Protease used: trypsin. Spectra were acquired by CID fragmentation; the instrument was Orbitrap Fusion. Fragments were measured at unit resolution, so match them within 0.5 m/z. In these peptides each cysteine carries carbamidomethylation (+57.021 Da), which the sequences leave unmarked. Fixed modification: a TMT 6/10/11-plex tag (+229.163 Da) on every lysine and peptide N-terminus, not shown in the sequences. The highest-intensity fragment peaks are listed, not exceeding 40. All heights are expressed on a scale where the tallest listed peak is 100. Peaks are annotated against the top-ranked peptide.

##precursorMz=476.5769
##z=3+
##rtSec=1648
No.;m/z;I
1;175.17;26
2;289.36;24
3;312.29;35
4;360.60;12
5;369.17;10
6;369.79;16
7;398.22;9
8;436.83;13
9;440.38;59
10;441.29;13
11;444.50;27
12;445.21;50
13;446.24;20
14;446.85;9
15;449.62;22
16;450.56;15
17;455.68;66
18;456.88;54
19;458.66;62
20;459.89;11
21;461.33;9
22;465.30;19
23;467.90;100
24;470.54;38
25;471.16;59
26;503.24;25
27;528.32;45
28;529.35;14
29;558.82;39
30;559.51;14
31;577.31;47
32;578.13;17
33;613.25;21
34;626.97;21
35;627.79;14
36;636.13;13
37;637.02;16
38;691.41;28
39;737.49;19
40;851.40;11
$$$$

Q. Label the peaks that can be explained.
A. y1 (175.17); y4++ (289.36); y2 (312.29); y5++ (369.17); y3 (440.38); y3 isotope (441.29); parent-H2O+++ (470.54); b4 (528.32); b4 isotope (529.35); b8++ (558.82); y4 (577.31); y4 isotope (578.13); b5 (691.41); y5 (737.49); b6 (851.40)

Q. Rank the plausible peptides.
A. AGVAYCHQHR [0.99]

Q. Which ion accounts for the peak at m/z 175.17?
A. That's y1 at m/z 175.17, in other words the last residue (R), charge 1+.

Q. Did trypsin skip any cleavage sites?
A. The peptide contains none.

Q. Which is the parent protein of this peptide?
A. Cell division control protein 2 (PAPYR_7842, A0ABQ8UDE9), residues 191 to 200.